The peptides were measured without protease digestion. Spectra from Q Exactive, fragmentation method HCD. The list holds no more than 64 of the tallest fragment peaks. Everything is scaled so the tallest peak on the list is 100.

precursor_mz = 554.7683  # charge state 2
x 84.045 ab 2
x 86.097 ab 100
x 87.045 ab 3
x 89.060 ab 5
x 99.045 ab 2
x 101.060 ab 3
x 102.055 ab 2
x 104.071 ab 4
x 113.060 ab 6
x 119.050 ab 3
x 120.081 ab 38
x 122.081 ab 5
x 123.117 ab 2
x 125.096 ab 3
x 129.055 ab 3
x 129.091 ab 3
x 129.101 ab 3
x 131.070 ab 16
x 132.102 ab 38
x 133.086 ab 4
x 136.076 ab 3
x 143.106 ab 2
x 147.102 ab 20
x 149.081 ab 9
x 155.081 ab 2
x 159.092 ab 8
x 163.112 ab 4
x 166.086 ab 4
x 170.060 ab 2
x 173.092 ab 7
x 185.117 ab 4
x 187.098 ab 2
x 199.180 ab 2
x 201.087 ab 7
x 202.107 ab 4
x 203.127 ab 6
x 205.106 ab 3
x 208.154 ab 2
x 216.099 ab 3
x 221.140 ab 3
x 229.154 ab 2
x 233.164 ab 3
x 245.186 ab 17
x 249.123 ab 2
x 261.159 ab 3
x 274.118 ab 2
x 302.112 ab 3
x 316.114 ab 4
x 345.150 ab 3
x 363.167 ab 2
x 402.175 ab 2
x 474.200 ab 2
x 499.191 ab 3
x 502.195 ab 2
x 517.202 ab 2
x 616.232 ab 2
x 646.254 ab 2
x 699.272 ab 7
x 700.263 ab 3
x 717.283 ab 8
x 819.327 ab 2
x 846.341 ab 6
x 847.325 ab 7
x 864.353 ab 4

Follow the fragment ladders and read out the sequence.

The precursor's neutral mass is 1107.522 Da, given m/z 554.7683 and charge 2+.

Take a proton (1.007) as the start and read the b series from the N-terminus:
b2 201.087: +200.080 = a gap that could be A + E, or C + P
b3 316.114: +115.027 = D
b4 502.195: +186.081 = W
b5 616.232: +114.037 = N
b6 717.283: +101.051 = T
b7 864.353: +147.070 = F
Interval from the last b ion to the full peptide (MH+ less H2O): 226.17 = perhaps L/I + L/I

Putting the steps together: [gap 200.080]DWNTF[gap 226.17]. This is not a full sequence.

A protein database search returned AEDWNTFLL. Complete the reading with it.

Gap 200.080 -> AE (200.080)
Gap 226.17 -> LL (226.168)
Total: 1107.524 Da calculated, 1107.522 Da from the precursor.

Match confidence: 0.99
Peak annotations:
84.045	E-H2O immonium
86.097	L/I immonium
102.055	E immonium
120.081	F immonium
132.102	y1
159.092	W immonium
173.092	a2
201.087	b2
216.099	int NT
233.164	int FL-CO
245.186	y2
249.123	int TF
261.159	int FL
274.118	int DW-CO
302.112	int DW
316.114	b3
363.167	int NTF
402.175	int WNT
474.200	a4
502.195	b4
517.202	int DWNT
616.232	b5
699.272	b6-H2O
700.263	b6-NH3
717.283	b6
846.341	b7-H2O
847.325	b7-NH3
864.353	b7